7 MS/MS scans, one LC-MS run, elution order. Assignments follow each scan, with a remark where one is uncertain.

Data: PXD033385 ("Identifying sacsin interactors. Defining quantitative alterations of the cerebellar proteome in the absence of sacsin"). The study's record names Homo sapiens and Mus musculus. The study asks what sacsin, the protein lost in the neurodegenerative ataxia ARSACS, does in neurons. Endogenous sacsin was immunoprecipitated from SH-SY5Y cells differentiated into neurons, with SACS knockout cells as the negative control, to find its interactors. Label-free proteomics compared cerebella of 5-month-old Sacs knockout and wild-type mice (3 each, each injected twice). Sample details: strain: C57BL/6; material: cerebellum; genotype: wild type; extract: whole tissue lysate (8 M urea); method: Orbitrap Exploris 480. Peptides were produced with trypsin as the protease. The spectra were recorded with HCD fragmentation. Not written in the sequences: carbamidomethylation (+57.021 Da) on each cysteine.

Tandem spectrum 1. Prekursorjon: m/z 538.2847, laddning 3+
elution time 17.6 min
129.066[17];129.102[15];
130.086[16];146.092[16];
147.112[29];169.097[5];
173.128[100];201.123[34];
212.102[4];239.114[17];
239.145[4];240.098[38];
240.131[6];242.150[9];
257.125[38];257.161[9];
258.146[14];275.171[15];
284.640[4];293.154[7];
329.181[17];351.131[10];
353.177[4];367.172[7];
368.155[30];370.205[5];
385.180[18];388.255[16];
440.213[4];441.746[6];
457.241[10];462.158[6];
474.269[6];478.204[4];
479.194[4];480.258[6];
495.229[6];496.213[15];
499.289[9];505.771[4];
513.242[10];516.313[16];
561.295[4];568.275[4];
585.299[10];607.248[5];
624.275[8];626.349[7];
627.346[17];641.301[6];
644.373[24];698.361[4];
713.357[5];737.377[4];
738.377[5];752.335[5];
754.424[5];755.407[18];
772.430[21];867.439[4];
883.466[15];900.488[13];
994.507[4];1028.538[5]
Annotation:
y1-H2O: 129.10
y1-NH3: 130.09
y1: 147.11
a2: 173.13
b2: 201.12
int LQ: 242.15
int QQ: 257.13
y2-H2O: 257.16
y2-NH3: 258.15
y2: 275.17
b3: 329.18
int LQQ: 370.21
int QQQ: 385.18
y3: 388.26
b4-NH3: 440.21
b4: 457.24
y4-NH3: 499.29
int QQQQ: 513.24
y4: 516.31
b5-NH3: 568.28
b5: 585.30
y5-NH3: 627.35
y5: 644.37
b6: 713.36
y6-NH3: 755.41
y6: 772.43
y7-NH3: 883.47
y7: 900.49
y8: 1028.54
ID: SLQQQQQQQQLQK, probability 0.99
Formula: C66H113N23O24
Calculated mass: 1611.8329 Da
Mass error: -0.4 ppm
Cleavages seen: 11 of 12
Stretches of unproven order: S1-L2

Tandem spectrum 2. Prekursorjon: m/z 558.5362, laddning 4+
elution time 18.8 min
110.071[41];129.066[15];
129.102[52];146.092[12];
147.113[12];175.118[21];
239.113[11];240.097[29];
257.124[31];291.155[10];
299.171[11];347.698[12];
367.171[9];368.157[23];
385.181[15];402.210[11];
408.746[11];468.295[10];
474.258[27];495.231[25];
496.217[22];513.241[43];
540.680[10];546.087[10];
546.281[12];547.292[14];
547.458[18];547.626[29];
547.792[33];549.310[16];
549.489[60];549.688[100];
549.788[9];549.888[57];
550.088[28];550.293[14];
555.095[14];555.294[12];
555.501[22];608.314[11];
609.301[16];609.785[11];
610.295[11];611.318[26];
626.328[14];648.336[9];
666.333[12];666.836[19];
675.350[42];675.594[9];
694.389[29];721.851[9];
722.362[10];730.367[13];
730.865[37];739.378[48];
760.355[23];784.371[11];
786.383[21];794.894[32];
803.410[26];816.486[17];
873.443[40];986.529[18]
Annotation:
H immonium: 110.07
y1-H2O: 129.10
y1: 147.11
b2-H2O: 239.11
b2-NH3: 240.10
b2: 257.12
y5++: 299.17
y6++: 347.70
b3-H2O: 367.17
b3-NH3: 368.16
b3: 385.18
y4: 468.30
y8-H2O++: 474.26
b4-H2O: 495.23
b4-NH3: 496.22
b4: 513.24
y9++: 547.29
b5-H2O: 608.31
b5-NH3: 609.30
y10++: 611.32
b5: 626.33
y11-NH3++: 666.84
y11++: 675.35
y6: 694.39
y12-H2O++: 730.37
y12-NH3++: 730.87
y12++: 739.38
y13-NH3++: 794.89
y13++: 803.41
ID: QQQQLQQQQQRDPEAHIK, probability 0.99
Formula: C92H151N33O32
Calculated mass: 2230.1203 Da
Mass error: -2.1 ppm
Cleavages seen: 12 of 17
Stretches of unproven order: Q10-D12, A15-I17

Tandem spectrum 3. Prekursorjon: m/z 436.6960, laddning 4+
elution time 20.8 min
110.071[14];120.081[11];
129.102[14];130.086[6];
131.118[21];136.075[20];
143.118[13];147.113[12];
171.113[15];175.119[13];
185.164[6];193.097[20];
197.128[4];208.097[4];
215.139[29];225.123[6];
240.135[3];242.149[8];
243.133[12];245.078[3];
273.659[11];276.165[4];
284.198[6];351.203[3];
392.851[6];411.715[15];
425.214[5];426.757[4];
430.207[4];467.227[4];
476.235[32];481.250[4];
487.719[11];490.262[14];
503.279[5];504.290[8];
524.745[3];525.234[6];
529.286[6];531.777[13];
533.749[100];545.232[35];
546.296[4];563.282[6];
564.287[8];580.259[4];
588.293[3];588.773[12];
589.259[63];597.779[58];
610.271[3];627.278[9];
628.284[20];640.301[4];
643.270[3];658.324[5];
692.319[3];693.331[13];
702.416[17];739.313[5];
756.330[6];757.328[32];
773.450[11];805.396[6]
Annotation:
H immonium: 110.07
F immonium: 120.08
y1-H2O: 129.10
y1-NH3: 130.09
y1: 147.11
y10++: 640.30
y5: 643.27
y6-NH3: 739.31
ID: MADFHKEELDEHDK, probability 0.60 / anything else, probability 0.40
Likely interfering peptide: VALVTGANK (2+), giving b2 171.11, b3 284.20, y5 490.26, y7 702.42, y8 773.45

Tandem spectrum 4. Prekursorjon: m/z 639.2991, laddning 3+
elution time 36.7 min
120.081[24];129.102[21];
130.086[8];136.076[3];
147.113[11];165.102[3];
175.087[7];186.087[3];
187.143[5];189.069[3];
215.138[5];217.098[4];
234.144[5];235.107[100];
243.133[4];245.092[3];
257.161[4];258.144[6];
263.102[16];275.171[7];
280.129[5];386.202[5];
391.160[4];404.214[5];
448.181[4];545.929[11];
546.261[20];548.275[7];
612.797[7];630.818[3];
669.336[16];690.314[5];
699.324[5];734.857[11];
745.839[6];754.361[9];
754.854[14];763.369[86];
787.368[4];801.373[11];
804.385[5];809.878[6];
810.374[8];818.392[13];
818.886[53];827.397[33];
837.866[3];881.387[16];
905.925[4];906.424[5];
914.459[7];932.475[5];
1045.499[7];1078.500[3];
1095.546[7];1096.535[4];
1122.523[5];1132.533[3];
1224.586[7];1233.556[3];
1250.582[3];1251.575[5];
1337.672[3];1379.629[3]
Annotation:
F immonium: 120.08
y1-H2O: 129.10
y1-NH3: 130.09
Y immonium: 136.08
y1: 147.11
int QG: 186.09
int GM: 189.07
int LE-CO: 215.14
a2: 235.11
int LE: 243.13
b2-H2O: 245.09
y2-H2O: 257.16
y2-NH3: 258.14
b2: 263.10
y2: 275.17
y3-H2O: 386.20
b3: 391.16
y3: 404.21
b4: 448.18
y8++: 548.28
y9++: 612.80
y10++: 669.34
b11++: 699.32
y11++: 734.86
y12-H2O++: 754.36
y12-NH3++: 754.85
y12++: 763.37
y6: 804.39
y13-H2O++: 818.39
y13-NH3++: 818.89
y13++: 827.40
y7-H2O: 914.46
y7: 932.48
y8: 1095.55
y9: 1224.59
b10-NH3: 1251.58
y10: 1337.67
b11-H2O: 1379.63
ID: DFQGMLEYKREDEQK, probability 0.99
Formula: C82H126N22O29S
Calculated mass: 1914.8782 Da
Mass error: -1.4 ppm
Cleavages seen: 12 of 14
Stretches of unproven order: D1-F2, R10-E11

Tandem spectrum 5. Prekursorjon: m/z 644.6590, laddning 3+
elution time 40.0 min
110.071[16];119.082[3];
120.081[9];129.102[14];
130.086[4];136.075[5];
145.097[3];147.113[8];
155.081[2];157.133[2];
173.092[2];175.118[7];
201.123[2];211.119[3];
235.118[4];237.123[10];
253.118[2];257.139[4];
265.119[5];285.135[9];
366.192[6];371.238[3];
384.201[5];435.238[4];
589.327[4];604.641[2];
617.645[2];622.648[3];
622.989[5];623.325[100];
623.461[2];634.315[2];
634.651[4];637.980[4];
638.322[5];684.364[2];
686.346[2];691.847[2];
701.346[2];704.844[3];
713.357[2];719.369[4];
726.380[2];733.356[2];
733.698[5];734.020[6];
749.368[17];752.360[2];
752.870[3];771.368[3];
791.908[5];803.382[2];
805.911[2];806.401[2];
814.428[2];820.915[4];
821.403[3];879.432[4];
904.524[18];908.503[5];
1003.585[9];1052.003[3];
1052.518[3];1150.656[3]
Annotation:
y1: 175.12
b2-NH3: 211.12
y3-CH4SO: 371.24
y3: 435.24
p-CH4SO+++: 623.33
b6: 684.36
y6-CH4SO: 686.35
b12++: 691.85
b13++: 749.37
y13++: 803.38
b14++: 805.91
b15++: 879.43
b9-NH3: 1052.52
ID: ARVEVERDNLAEDIM[+15.9949]R, probability 0.90
Formula: C78H134N26O29S
Calculated mass: 1930.9531 Da
Mass error: +1.1 ppm
Cleavages seen: 6 of 15
Stretches of unproven order: A1-V3, E4-E6, R7-E12

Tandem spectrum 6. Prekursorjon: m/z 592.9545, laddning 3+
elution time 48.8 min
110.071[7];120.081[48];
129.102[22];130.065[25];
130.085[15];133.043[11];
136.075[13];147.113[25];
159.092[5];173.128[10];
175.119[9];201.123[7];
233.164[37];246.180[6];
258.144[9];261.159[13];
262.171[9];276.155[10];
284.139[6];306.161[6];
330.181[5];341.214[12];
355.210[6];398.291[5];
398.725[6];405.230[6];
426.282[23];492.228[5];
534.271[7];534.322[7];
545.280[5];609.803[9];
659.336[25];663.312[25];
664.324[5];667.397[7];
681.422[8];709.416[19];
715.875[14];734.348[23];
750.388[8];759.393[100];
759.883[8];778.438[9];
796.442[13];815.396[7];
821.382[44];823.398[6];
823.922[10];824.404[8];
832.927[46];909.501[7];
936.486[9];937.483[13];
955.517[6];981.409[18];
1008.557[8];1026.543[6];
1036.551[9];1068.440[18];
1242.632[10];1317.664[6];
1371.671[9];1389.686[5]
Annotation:
b2-NH3++: 120.08
C(cam) immonium: 133.04
W immonium: 159.09
y1: 175.12
b5++: 262.17
y2: 306.16
b6++: 355.21
b7++: 398.73
y3: 405.23
b4: 426.28
y4: 534.27
y5: 663.31
a6: 681.42
b6: 709.42
y6: 734.35
b7-H2O: 778.44
b7: 796.44
y7: 821.38
y8: 981.41
y9: 1068.44
ID: VRGLPWSCSAEEVMR, probability 0.99
Formula: C75H121N23O23S2
Calculated mass: 1775.8447 Da
Mass error: -1.7 ppm
Cleavages seen: 11 of 14
Stretches of unproven order: V1-L4

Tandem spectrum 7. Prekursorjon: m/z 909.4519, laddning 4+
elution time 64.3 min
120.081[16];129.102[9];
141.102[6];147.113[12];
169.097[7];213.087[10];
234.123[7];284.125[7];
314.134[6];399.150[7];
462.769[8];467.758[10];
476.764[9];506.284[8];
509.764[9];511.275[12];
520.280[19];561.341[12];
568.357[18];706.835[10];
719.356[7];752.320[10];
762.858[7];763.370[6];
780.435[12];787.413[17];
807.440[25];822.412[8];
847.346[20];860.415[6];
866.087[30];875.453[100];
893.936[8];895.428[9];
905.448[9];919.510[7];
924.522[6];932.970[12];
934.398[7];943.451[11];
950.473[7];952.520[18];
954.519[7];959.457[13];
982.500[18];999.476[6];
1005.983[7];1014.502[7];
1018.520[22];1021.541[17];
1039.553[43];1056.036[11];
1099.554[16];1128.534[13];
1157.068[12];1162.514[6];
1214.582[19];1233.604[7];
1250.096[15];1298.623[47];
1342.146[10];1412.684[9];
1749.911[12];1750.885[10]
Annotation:
F immonium: 120.08
y1-H2O: 129.10
int PA-CO: 141.10
y1: 147.11
int PA: 169.10
int PD: 213.09
int PAD: 284.13
int PDT: 314.13
int PADD: 399.15
b9-H2O++: 467.76
b9++: 476.76
b10-H2O++: 511.28
b10++: 520.28
y5: 561.34
b5: 568.36
b14++: 719.36
b7: 780.44
y23+++: 866.09
y15++: 875.45
y8: 919.51
a9: 924.52
y16++: 932.97
b18++: 943.45
b9: 952.52
y17++: 982.50
b10-H2O: 1021.54
b10: 1039.55
y18++: 1056.04
y19++: 1099.55
y20++: 1157.07
y21++: 1214.58
y22++: 1250.10
y23++: 1298.62
y24++: 1342.15
y15: 1749.91
ID: RKPSVPDTASPADDSFVDPGERLYDLNMPAFVK, probability 0.90
Formula: C161H248N42O52S
Calculated mass: 3633.7773 Da
Mass error: +0.3 ppm
Cleavages seen: 15 of 32
Stretches of unproven order: R1-V5, P6-D7, T8-A9, P19-D25, L26-M28, P29-V32